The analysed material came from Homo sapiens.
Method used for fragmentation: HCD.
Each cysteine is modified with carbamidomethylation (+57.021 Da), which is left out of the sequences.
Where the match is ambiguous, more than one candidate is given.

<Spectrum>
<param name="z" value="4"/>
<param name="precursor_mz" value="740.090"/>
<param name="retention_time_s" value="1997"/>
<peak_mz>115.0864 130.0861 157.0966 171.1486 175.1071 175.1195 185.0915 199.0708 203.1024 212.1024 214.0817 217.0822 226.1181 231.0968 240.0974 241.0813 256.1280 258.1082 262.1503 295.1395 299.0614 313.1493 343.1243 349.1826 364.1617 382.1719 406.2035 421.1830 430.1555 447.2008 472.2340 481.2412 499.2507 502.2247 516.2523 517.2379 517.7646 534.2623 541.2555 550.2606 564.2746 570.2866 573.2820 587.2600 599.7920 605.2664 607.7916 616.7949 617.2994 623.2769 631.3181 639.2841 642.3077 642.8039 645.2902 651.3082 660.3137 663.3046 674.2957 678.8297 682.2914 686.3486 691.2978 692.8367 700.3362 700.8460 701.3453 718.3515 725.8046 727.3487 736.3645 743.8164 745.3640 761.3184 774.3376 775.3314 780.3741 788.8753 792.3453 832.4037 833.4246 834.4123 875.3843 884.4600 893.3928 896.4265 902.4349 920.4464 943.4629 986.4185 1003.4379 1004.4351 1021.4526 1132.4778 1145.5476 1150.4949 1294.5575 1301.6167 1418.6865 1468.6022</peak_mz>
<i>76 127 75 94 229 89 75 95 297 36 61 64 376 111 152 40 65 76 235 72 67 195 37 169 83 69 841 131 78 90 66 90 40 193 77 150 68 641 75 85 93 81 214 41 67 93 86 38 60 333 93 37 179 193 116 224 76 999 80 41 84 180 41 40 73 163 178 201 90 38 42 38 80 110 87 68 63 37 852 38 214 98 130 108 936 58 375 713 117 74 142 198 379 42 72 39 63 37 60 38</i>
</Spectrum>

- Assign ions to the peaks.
  175.11 is a2; 175.12 is y1; 185.09 is b2-H2O; 199.07 is internal SE-H2O; 203.10 is b2; 217.08 is internal SE; 226.12 is internal PQ; 231.10 is internal TE; 240.10 is internal EQ-H2O; 258.11 is internal EQ; 262.15 is y2; 295.14 is internal SPQ-H2O; 313.15 is internal SPQ; 349.18 is y3; 406.20 is y4; 421.18 is internal PDHA; 447.20 is y8 2+; 499.25 is internal PQSSV; 502.22 is y9-H2O 2+; 516.25 is y5-H2O; 517.24 is y5-NH3; 534.26 is y5; 564.27 is b11-H2O 2+; 570.29 is internal PQSSVA; 573.28 is b11 2+; 605.27 is b6-H2O; 607.79 is b12-H2O 2+; 616.79 is b12 2+; 623.28 is b6; 631.32 is internal PDHAPL; 645.29 is y6-H2O; 651.31 is b13-H2O 2+; 660.31 is b13 2+; 663.30 is y6; 682.29 is y13-H2O 2+; 691.30 is y13 2+; 700.85 is b14-H2O 2+; 701.35 is b14-H2O 2+ iso1; 725.80 is y14-H2O 2+; 736.36 is b15-H2O 2+; 745.36 is b15 2+; 761.32 is y15-H2O 2+; 774.34 is y7-H2O; 780.37 is b16-NH3 2+; 788.88 is b16 2+; 792.35 is y7; 832.40 is b17 2+; 875.38 is y8-H2O; 893.39 is y8; 902.43 is b9-H2O; 920.45 is b9; 1003.44 is y9-H2O; 1004.44 is y9-NH3; 1021.45 is y9; 1132.48 is y10-H2O; 1145.55 is b11; 1150.49 is y10; 1294.56 is y12; 1301.62 is b13-H2O; 1418.69 is b14; 1468.60 is y14

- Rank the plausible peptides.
  * TTPDHAPLSPQSSVASSGSEQTEEQGSSR	99%

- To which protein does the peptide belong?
  Protein Smaug homolog 2 (SAMD4B, Q5PRF9), residues 263 to 291.

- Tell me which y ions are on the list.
  y1, y2, y3, y4, y5, y6, y7, y8, y9, y10, y12, y13 and y14.